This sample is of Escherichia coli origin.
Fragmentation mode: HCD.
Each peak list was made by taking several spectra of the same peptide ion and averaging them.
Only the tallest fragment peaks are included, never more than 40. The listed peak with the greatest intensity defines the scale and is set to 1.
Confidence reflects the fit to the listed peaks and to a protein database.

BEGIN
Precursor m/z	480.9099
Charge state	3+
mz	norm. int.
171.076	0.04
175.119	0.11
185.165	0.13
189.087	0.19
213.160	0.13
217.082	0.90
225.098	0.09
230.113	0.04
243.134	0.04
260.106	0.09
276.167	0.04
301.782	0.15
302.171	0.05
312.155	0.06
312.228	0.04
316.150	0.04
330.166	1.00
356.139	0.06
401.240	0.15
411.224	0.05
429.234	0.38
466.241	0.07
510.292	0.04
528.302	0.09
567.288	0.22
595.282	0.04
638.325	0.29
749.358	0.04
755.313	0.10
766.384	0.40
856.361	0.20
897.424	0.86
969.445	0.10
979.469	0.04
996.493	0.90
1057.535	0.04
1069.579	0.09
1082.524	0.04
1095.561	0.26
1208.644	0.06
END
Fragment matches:
175.119	y1
185.165	internal LV-CO
189.087	a2
213.160	internal LV
217.082	b2
243.134	internal EL
276.167	y2
302.171	a3
312.155	b3-H2O
312.228	internal LVV
330.166	b3
401.240	a4
411.224	b4-H2O
429.234	b4
510.292	b5-H2O
528.302	b5
567.288	y5
638.325	y6
749.358	y7-NH3
766.384	y7
Rank 1: SELVVM[Oxidation]QASGFTR
Confidence in the match: 99%
Modifications: oxidation on M6; Formula: C61H101N17O21S; Theoretical neutral mass: 1439.7079 Da; Bonds covered: 9 of 12; From protein: Lipopolysaccharide export system permease protein LptG (lptG, P0ADC6); Residues: 87-99; Organism: Escherichia coli